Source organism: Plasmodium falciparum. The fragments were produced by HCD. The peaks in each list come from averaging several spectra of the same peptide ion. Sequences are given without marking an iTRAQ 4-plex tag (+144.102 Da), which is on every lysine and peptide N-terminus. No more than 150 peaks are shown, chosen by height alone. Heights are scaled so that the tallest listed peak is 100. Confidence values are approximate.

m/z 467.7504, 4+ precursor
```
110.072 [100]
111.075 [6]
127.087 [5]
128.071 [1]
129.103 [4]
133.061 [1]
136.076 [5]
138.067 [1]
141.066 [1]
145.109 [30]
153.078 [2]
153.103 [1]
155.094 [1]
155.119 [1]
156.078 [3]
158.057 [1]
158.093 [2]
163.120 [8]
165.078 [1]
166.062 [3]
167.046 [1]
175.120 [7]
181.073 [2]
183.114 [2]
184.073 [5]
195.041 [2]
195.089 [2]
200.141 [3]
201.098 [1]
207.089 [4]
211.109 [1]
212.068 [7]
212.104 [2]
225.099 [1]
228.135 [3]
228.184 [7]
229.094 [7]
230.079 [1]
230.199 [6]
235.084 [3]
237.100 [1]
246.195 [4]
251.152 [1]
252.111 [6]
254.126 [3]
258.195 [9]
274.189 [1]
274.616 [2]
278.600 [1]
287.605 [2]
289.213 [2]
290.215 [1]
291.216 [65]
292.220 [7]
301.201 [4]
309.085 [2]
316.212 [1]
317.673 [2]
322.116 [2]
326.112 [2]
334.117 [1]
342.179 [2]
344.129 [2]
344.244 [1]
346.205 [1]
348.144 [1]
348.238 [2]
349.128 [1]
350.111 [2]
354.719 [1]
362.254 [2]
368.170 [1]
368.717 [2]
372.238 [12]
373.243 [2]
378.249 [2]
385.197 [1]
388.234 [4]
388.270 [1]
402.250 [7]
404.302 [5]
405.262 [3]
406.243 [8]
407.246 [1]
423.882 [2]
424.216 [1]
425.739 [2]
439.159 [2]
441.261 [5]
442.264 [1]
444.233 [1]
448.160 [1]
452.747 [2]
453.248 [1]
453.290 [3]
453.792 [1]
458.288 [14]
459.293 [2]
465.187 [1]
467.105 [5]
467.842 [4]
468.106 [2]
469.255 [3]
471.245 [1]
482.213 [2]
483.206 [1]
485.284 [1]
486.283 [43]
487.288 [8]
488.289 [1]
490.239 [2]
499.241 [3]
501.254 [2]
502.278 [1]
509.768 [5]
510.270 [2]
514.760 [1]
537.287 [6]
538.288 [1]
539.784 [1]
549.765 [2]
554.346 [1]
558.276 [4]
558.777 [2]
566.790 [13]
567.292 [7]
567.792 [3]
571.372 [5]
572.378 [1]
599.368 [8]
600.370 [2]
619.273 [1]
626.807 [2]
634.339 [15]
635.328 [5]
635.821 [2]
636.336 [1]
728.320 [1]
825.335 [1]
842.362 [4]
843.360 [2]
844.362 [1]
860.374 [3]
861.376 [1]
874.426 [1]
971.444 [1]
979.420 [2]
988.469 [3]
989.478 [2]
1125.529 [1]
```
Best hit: INNIHNNNRPMDK - 0.99
Theoretical neutral mass: 1866.9726 Da
Share of listed intensity explained: 67%
Order not shown by the fragments: none
Interpreted peaks: 110.072 imm(H) | 111.075 imm(H) iso1 | 145.109 tag ion | 200.141 internal NI-28 | 201.098 internal NN-28 | 228.135 internal NI | 229.094 internal NN | 230.199 a(1) | 251.152 internal IH | 252.111 internal HN | 258.195 b(1) | 274.189 y(1)-17 | 291.216 y(1) | 292.220 y(1) iso1 | 317.673 y(4)^2 | 342.179 internal NNI | 344.129 internal PMD | 344.244 a(2) | 368.717 b(5)^2 | 372.238 b(2) | 373.243 b(2) iso1 | 385.197 internal NNR | 388.234 y(2)-18 | 406.243 y(2) | 407.246 y(2) iso1 | 423.882 y(9)^3 | 424.216 y(9)^3 iso1 | 425.739 b(6)^2 | 444.233 y(6)-17^2 | 452.747 y(6)^2 | 453.248 y(6)^2 iso1 | 458.288 a(3) | 459.293 a(3) iso1 | 486.283 b(3) | 487.288 b(3) iso1 | 488.289 b(3) iso2 | 499.241 internal NNNR | 501.254 y(7)-17^2 | 509.768 y(7)^2 | 510.270 y(7)^2 iso1 | 537.287 y(3) | 538.288 y(3) iso1 | 539.784 b(8)^2 | 558.276 y(8)-17^2 | 558.777 y(8)-17^2 iso1 | 566.790 y(8)^2 | 567.292 y(8)^2 iso1 | 567.792 y(8)^2 iso2 | 571.372 a(4) | 572.378 a(4) iso1 | 599.368 b(4) | 600.370 b(4) iso1 | 626.807 y(9)-17^2 | 634.339 y(4)